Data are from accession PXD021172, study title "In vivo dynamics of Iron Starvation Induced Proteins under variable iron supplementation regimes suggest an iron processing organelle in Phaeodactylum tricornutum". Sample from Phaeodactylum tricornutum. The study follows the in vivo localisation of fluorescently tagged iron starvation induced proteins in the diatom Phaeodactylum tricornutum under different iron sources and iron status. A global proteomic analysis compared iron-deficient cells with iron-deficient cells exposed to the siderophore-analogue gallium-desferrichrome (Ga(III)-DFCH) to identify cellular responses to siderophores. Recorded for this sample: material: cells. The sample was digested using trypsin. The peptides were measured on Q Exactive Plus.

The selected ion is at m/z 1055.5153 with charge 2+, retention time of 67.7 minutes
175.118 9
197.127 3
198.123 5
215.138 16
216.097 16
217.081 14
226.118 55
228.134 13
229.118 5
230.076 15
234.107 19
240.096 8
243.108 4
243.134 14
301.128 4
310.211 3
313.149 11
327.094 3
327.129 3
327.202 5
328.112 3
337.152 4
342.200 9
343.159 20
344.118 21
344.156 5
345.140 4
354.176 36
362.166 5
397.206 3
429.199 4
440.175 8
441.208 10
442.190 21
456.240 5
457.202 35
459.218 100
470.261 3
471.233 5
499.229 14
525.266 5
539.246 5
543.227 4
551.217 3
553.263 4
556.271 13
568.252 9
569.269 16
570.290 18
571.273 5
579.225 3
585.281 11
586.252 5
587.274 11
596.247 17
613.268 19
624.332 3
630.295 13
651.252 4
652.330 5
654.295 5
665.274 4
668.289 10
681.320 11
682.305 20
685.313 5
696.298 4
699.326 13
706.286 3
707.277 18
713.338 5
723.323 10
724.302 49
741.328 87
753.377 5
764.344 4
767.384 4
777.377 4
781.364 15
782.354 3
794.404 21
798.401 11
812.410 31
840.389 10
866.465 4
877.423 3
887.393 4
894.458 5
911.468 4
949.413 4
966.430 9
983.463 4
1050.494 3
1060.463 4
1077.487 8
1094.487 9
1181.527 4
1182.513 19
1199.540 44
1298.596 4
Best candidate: EIINDNLVPTNWNQPQQS
Match confidence: 99%
PTMs: none | Molecular formula: C91H140N26O32 | Calculated mass: 2109.0127 Da | Precursor mass error: +1.6 ppm | Explained intensity: 60% | Cleavages seen: 11 of 17 | From protein: Aldehyde dehydrogenase (PHATRDRAFT_31906, B7FPN7) | Position in protein: 534-551 | Precursor neutral mass: 2109.016 Da
Peak annotations: 459.22 y4 | 741.33 int. PTNWNQ | 1199.54 y10 | 354.18 int. QPQ | 457.20 int. INDN | 812.41 b7 | 794.40 b7-H2O | 344.12 int. NDN | 442.19 y4-NH3 | 682.31 b6-NH3 | 343.16 int. IND | 613.27 int. PTNWN | 234.11 y2 | 1182.51 y10-NH3 | 215.14 a2 | 569.27 y5-H2O | 216.10 y2-H2O | 217.08 y2-NH3 | 499.23 int. PTNW | 243.13 b2 | 699.33 b6 | 587.27 y5 | 313.15 int. PTN | 585.28 b5 | 681.32 b6-H2O | 441.21 y4-H2O | 568.25 b5-NH3 | 456.24 int. IIND | 344.16 y3-H2O | 327.20 int. NLV | 894.46 b8-NH3 | 362.17 y3 | 887.39 y7 | 911.47 b8 | 345.14 y3-NH3 | 1298.60 y11 | 1181.53 y10-H2O | 543.23 int. NWNQ | 470.26 b4 | 310.21 int. LVP